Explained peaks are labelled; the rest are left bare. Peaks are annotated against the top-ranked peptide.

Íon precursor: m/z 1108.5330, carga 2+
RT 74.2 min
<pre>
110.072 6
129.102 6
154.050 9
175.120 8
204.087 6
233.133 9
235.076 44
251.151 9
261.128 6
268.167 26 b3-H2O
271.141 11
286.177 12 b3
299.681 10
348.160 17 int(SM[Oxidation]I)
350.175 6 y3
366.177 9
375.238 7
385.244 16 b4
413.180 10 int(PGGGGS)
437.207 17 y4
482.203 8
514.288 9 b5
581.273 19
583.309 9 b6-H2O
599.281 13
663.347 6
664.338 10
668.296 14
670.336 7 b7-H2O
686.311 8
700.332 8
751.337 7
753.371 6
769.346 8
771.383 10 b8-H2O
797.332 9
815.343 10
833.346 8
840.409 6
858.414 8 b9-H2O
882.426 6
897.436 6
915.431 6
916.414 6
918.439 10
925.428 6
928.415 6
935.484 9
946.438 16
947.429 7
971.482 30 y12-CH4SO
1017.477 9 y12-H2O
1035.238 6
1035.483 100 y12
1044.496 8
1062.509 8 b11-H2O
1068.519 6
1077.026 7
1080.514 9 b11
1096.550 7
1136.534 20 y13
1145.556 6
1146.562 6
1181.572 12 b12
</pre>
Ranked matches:
  ATLVESSTSGFTPGGGGSSVSM[Oxidation]IA (highly likely)
Mods: oxidation on M22; Chemical formula: C92H150N24O37S; Calculated monoisotopic mass: 2215.0314 Da; Mass error: +9.0 ppm; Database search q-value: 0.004

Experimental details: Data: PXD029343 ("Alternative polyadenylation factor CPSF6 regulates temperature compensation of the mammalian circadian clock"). Source species: Homo sapiens. Experimental condition: strain: U-2 OS; material: cells. Proteins were cut into peptides with trypsin. Data were collected with HCD fragmentation on Q Exactive HF.